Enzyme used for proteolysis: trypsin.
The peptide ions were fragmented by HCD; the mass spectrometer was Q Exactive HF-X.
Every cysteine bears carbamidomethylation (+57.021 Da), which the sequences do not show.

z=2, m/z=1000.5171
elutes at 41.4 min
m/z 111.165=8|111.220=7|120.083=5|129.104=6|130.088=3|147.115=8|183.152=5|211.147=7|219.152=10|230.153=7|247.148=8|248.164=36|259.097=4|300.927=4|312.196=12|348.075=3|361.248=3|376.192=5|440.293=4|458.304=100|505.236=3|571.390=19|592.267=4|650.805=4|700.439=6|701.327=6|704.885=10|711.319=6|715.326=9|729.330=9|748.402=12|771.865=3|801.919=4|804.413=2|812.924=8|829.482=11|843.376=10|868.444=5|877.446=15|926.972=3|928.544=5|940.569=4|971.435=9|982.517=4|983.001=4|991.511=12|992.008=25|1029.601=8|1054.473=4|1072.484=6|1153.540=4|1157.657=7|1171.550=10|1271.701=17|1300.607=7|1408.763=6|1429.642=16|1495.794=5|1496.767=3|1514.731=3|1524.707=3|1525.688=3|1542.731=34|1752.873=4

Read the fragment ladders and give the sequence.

With m/z 1000.5171 and charge 2+, the precursor has a neutral mass of 1999.020 Da.

The y series is read from the C-terminus and starts from water plus a proton (19.018):
y1 147.115: +128.097 = K
y2 248.164: +101.049 = T
y3 361.248: +113.084 = L/I
y4 458.304: +97.056 = P
y5 571.390: +113.086 = L/I
y6 700.439: +129.049 = E
y7 829.482: +129.043 = E
y8 928.544: +99.062 = V
y9 1029.601: +101.057 = T
y10 1157.657: +128.056 = Q
y11 1271.701: +114.044 = N
y12 1408.763: +137.062 = H
y13 1495.794: +87.031 = S
Remainder from the last y ion to MH+: 504.23 = an unread stretch

Reading the b ions from the N-terminus, with a proton (1.007) as the start:
b2 247.148: +246.141 = maybe F + V; order not shown
b3 376.192: +129.044 = E
b4 505.236: +129.044 = E
b5 592.267: +87.031 = S
b6 729.330: +137.063 = H
b7 843.376: +114.046 = N
b8 971.435: +128.059 = Q
b9 1072.484: +101.049 = T
b10 1171.550: +99.066 = V
b11 1300.607: +129.057 = E
b12 1429.642: +129.035 = E
b13 1542.731: +113.089 = L/I
b15 1752.873: +210.142 = maybe L/I + P; order not shown
Going from the last b ion to the whole peptide (MH+ minus water): 229.14 = maybe K + T; order not shown

These singly charged ions give only part of the sequence: [gap 246.141]EESHNQTVEELPLTK. I and L are not distinguished.

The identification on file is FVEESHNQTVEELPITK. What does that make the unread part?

246.141 Da is FV, whose residues add up to 246.137.
The whole peptide comes to 1998.990 Da, against 1999.020 measured.

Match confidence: 99%
Labelled peaks:
120.083 → F immonium
129.104 → y1-H2O
130.088 → y1-NH3
147.115 → y1
183.152 → internal LP-CO
211.147 → internal LP
219.152 → a2
230.153 → y2-H2O
247.148 → b2
248.164 → y2
259.097 → internal EE
312.196 → internal PIT
361.248 → y3
376.192 → b3
440.293 → y4-H2O
458.304 → y4
505.236 → b4
571.390 → y5
592.267 → b5
650.805 → b11^2
700.439 → y6
704.885 → y12^2
711.319 → b6-H2O
715.326 → b12^2
729.330 → b6
748.402 → y13^2
771.865 → b13^2
804.413 → y14-NH3^2
812.924 → y14^2
829.482 → y7
843.376 → b7
868.444 → y15-H2O^2
877.446 → y15^2
926.972 → y16^2
928.544 → y8
971.435 → b8
991.511 → p-H2O^2
992.008 → p-NH3^2
1029.601 → y9
1054.473 → b9-H2O
1072.484 → b9
1153.540 → b10-H2O
1157.657 → y10
1171.550 → b10
1271.701 → y11
1300.607 → b11
1408.763 → y12
1429.642 → b12
1495.794 → y13
1514.731 → a13
1524.707 → b13-H2O
1542.731 → b13
1752.873 → b15